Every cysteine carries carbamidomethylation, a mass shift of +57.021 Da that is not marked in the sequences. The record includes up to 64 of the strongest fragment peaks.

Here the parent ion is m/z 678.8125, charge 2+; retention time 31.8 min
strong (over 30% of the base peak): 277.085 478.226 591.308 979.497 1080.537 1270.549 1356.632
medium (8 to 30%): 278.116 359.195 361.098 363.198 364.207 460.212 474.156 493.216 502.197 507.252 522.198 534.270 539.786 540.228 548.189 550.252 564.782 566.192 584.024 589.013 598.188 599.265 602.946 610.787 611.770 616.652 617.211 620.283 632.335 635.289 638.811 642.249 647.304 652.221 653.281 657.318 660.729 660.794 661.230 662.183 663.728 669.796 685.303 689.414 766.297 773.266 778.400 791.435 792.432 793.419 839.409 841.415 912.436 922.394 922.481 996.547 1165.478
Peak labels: 277.085 b2, 363.198 y3, 460.212 y4-H2O, 478.226 y4, 502.197 b5-CH4SO, 548.189 b5-H2O, 566.192 b5, 591.308 y5, 669.796 prec-H2O²⁺, 766.297 b7, 791.435 y7, 922.481 y8, 979.497 y9, 1080.537 y10, 1165.478 b11-NH3
Leading candidate: M[Oxidation]ETGMSLLN[Deamidated]STR - 99%
Formula: C53H93N15O22S2 | Monoisotopic mass: 1355.6061 Da | Mass error: +3.2 ppm | Matched intensity: 32% | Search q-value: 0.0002 | From protein: Elongation factor G (fusA, B8H414) | Position in protein: 335-346 | Observed mass: 1355.610 Da

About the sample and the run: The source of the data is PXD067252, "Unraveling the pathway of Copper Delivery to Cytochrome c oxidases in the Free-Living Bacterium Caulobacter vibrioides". The analysed material came from Caulobacter vibrioides NA1000. Sample conditions: strain: NA1000; material: whole cells. Protease: trypsin. Source instrument: timsTOF Pro.